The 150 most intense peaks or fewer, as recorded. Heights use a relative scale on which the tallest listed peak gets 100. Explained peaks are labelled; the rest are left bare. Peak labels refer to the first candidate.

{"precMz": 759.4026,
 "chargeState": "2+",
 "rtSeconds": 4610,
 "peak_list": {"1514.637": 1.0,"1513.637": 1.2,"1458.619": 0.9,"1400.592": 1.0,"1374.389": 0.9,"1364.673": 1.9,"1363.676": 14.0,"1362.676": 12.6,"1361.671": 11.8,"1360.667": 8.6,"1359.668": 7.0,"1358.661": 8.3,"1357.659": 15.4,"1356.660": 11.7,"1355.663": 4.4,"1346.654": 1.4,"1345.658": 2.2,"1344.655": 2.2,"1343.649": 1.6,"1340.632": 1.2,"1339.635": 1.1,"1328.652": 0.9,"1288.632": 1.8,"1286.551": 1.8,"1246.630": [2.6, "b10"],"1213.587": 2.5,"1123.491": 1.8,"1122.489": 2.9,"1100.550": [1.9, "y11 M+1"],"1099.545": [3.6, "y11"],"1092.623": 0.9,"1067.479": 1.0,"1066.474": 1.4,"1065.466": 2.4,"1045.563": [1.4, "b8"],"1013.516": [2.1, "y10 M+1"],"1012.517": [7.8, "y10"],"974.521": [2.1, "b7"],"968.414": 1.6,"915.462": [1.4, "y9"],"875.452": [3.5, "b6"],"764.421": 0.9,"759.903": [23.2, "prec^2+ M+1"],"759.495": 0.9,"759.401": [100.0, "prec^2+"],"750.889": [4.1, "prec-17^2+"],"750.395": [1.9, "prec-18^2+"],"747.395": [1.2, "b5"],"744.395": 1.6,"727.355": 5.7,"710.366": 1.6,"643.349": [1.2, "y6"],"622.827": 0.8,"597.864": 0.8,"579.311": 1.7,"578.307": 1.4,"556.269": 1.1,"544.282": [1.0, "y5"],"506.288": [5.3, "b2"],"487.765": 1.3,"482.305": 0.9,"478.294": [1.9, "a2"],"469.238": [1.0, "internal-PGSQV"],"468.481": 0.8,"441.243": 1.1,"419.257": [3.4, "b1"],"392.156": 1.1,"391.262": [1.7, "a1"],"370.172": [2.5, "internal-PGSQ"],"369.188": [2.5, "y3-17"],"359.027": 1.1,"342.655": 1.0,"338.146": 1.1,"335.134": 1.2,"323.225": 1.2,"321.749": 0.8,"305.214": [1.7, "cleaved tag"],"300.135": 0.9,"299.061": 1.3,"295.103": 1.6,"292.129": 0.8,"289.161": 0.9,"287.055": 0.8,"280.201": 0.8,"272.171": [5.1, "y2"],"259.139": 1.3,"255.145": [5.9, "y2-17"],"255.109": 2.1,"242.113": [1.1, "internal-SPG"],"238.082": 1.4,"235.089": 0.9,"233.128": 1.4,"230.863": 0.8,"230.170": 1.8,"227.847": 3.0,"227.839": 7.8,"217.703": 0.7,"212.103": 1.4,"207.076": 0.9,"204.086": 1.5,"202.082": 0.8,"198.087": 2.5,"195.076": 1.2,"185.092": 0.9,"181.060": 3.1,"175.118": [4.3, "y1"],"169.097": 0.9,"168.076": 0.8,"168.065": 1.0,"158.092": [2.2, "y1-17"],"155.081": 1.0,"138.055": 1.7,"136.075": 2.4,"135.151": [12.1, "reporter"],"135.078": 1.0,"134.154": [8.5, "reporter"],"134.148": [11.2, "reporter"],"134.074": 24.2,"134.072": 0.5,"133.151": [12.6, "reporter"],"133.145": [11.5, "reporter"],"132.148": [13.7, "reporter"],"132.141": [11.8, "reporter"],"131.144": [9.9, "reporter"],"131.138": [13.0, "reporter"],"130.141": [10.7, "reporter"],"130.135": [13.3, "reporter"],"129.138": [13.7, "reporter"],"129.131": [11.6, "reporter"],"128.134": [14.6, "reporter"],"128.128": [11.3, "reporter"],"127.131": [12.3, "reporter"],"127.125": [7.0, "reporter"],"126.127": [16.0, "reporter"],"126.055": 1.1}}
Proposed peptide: (+304.21)-NSPGSQVASNPR (0.99)
Mods: a TMTpro tag on the N-terminus
Molecular formula: C56[13C]7H105N19[15N]2O22
Precursor mass error: -0.8 ppm
Share of listed intensity explained: 64%
Bond coverage: 9 of 11
From protein: 5'-3' exoribonuclease 2 (XRN2, Q9H0D6)
Location: 447-458
Stretches of unproven order: G4-S5, S9-N10

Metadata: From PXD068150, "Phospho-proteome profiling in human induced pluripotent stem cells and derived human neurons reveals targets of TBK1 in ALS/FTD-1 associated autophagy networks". Taxon: Homo sapiens. Conditions of this sample: method: TMTpro 18-plex, Orbitrap HCD MS2. The protease used was trypsin. Fragment ions were generated by HCD.